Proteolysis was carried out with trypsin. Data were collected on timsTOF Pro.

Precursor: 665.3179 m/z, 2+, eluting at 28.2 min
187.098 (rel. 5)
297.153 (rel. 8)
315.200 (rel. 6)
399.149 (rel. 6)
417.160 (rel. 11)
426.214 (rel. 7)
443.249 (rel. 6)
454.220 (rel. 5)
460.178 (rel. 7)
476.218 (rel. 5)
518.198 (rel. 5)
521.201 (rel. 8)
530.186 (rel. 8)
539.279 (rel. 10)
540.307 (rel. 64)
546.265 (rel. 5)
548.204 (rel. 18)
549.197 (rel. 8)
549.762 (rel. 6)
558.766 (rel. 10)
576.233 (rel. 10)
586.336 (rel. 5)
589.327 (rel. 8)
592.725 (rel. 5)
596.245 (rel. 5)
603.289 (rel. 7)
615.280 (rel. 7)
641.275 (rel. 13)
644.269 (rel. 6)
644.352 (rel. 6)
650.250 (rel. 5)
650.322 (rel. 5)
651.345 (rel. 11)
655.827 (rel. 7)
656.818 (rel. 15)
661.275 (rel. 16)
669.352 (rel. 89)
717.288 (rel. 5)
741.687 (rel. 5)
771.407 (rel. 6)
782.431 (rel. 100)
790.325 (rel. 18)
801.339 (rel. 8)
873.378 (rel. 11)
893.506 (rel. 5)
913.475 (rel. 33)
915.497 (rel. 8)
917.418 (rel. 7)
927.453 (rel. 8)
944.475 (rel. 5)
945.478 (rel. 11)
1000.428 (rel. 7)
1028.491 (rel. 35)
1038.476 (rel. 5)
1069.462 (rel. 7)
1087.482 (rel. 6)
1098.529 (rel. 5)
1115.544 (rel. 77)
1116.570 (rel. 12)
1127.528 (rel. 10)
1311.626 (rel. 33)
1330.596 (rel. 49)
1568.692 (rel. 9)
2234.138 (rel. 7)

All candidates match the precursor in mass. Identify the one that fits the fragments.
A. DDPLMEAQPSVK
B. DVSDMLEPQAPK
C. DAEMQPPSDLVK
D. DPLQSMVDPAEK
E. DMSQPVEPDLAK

Final answer: B, DVSDMLEPQAPK. Matched ions (b and y): 0 for A, 11 for B, 0 for C, 0 for D and 0 for E.

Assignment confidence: 0.99
Peak identities:
315.200: y3
540.307: y5
669.352: y6
782.431: y7
913.475: y8
1028.491: y9
1115.544: y10
417.160: b4
548.204: b5
661.275: b6
790.325: b7
651.345: y6-H2O
1098.529: y10-NH3
549.762: y10-NH3(2+)
399.149: b4-H2O
530.186: b5-H2O
1069.462: b10-NH3
656.818: p-NH3(2+)
297.153: internal PQA